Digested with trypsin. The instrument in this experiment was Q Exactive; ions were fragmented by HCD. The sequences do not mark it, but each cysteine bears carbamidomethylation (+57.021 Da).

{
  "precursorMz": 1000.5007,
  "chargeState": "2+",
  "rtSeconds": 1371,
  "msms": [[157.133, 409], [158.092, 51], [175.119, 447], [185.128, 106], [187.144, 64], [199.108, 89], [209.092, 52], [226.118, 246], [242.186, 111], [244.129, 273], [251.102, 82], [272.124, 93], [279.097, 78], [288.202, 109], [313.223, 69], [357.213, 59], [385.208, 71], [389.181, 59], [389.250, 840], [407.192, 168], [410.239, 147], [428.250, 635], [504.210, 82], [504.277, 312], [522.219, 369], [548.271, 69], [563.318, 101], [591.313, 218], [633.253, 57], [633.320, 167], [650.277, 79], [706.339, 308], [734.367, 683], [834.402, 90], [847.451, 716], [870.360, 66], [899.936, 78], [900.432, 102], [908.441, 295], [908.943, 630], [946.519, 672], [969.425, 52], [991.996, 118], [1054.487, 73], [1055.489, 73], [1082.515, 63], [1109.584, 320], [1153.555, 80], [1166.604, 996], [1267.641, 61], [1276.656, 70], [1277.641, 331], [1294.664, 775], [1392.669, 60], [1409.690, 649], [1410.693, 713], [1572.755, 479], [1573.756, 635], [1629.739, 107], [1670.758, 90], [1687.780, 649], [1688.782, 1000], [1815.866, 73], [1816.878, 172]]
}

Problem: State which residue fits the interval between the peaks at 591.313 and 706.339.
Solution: The spacing of 115.026 matches aspartate (D), whose residue mass is 115.027.

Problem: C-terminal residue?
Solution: Arginine [R].

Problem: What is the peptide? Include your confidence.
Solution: AIKDYDQGYVITEDTIR
P(correct): 0.99

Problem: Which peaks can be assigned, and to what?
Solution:
  175.12 y1 +R
  288.20 y2 +I
  389.25 y3 +T
  504.28 y4 +D
  633.32 y5 +E
  734.37 y6 +T
  847.45 y7 +I
  946.52 y8 +V
  1109.58 y9 +Y
  1166.60 y10 +G
  1294.66 y11 +Q
  1409.69 y12 +D
  1572.76 y13 +Y
  1687.78 y14 +D
  1815.87 y15 +K
  908.44 y15^2
  185.13 b2 +AI
  313.22 b3 +K
  428.25 b4 +D
  591.31 b5 +Y
  706.34 b6 +D
  834.40 b7 +Q
  1054.49 b9 +GY
  1153.56 b10 +V
  158.09 y1-NH3
  1276.66 y11-H2O
  1277.64 y11-NH3
  1392.67 y12-NH3
  1670.76 y14-NH3
  899.94 y15-NH3^2
  410.24 b4-H2O
  157.13 a2
  563.32 a5
  992.00 precursor-NH3^2
  242.19 int(IK)
  244.13 int(KD)
  251.10 int(DY-CO)
  279.10 int(DY)
  357.21 int(IKD)
  407.19 int(KDY)
  522.22 int(KDYD)
  900.43 y15-NH3^2 iso1
  908.94 y15^2 iso1
  1055.49 b9 iso1
  1410.69 y12 iso1
  1573.76 y13 iso1
  1688.78 y14 iso1

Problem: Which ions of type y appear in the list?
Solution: y1, y2, y3, y4, y5, y6, y7, y8, y9, y10, y11, y12, y13, y14 and y15.